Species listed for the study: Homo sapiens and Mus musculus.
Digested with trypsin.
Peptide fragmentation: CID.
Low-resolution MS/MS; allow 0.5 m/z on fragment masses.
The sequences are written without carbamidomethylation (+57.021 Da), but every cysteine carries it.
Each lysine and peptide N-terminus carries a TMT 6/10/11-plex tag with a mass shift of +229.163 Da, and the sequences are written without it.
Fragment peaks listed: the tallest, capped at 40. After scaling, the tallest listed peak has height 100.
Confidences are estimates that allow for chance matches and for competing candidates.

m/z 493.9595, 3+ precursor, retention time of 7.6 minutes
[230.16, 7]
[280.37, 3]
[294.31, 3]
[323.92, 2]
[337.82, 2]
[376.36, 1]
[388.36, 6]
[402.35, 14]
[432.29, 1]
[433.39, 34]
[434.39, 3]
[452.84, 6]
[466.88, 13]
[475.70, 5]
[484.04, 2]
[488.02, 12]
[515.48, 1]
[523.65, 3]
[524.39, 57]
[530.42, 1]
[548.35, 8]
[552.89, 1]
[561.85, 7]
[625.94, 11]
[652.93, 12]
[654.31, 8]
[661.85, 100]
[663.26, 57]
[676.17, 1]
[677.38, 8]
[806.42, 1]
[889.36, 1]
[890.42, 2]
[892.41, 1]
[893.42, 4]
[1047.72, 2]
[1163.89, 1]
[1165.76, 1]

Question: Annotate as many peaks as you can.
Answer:
433.39 → y2 +GK
548.35 → y3 +D
677.38 → y4 +E
806.42 → y5 +E
893.42 → y6 +S
294.31 → b1^2 +K
337.82 → b2^2 +S
402.35 → b3^2 +E
466.88 → b4^2 +E
524.39 → b5^2 +D
488.02 → precursor-H2O^3
434.39 → y2+i

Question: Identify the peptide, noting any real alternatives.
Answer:
- KSEEDGK: confident, 99%

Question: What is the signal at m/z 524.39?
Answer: Ion: b5^2. m/z: 524.39. Corresponds to the first 5 residues (KSEED), charge 2+.

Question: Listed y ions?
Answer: y2, y3, y4, y5 and y6.